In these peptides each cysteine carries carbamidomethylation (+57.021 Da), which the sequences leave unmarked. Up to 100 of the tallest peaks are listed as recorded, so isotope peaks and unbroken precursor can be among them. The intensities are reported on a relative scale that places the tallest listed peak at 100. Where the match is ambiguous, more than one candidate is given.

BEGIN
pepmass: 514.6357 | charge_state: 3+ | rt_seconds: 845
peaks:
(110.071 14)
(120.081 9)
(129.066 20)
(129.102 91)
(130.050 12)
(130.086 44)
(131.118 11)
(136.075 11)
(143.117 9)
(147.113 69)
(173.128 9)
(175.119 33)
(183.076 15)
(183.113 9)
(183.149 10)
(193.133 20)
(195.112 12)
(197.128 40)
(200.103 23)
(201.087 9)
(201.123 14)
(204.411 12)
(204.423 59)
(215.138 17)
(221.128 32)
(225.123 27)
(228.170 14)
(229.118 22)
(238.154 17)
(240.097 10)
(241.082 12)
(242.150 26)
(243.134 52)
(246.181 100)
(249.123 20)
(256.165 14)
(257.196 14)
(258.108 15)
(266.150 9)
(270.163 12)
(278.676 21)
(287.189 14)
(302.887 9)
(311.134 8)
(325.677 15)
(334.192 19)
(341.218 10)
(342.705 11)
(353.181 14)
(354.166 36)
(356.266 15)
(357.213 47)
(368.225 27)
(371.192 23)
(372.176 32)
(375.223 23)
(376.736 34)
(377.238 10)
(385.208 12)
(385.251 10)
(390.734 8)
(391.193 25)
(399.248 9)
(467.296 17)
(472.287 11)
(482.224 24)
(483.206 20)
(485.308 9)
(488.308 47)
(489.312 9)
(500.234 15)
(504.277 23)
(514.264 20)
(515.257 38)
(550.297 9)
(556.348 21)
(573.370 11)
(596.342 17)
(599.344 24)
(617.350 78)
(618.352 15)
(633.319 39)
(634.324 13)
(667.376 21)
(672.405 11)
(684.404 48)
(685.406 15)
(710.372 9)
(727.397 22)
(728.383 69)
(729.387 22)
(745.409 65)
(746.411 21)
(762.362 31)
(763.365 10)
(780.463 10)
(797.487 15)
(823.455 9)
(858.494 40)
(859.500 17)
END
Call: KKVEAQLQELQ[Deamidated]VK
Estimated probability: 99%
Mods: deamidation on Q11
Chemical formula: C68H120N18O22
Precursor error: +1.8 ppm
Bond coverage: 11 of 12
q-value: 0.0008
Species: Mus musculus
Fragment ions:
m/z 129.102: b2^2
m/z 130.086: y1-NH3
m/z 147.113: y1
m/z 183.076: int(EA-H2O)
m/z 200.103: int(AQ)
m/z 201.087: int(EA)
m/z 201.123: int(VE-CO)
m/z 215.138: int(EL-CO)
m/z 225.123: int(EL-H2O)
m/z 228.170: y2-H2O
m/z 229.118: int(VE)
m/z 240.097: int(QE-H2O)
m/z 242.150: int(QL)
m/z 243.134: int(EL)
m/z 246.181: y2
m/z 257.196: b2
m/z 258.108: int(QE)
m/z 270.163: b5-NH3^2
m/z 278.676: b5^2
m/z 334.192: b6-NH3^2
m/z 342.705: b6^2
m/z 353.181: int(LQE-H2O)
m/z 354.166: int(ELQ[Deamidated]-H2O)
m/z 356.266: b3
m/z 357.213: y3-H2O
m/z 371.192: int(LQE)
m/z 372.176: int(ELQ[Deamidated])
m/z 375.223: y3
m/z 390.734: b7-NH3^2
m/z 399.248: b7^2
m/z 467.296: b4-H2O
m/z 485.308: b4
m/z 488.308: y4
m/z 489.312: y4 iso1
m/z 500.234: int(QELQ[Deamidated])
m/z 556.348: b5
m/z 599.344: y5-H2O
m/z 617.350: y5
m/z 618.352: y5 iso1
m/z 667.376: b6-NH3
m/z 684.404: b6
m/z 685.406: b6 iso1
m/z 727.397: y6-H2O
m/z 728.383: y6-NH3
m/z 729.387: y6-NH3 iso1
m/z 745.409: y6
m/z 746.411: y6 iso1
m/z 780.463: b7-NH3
m/z 797.487: b7
m/z 858.494: y7
m/z 859.500: y7 iso1

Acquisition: The sample originates from Mus musculus. Protein digestion was performed with trypsin. Fragmentation by HCD; spectra measured on Q Exactive.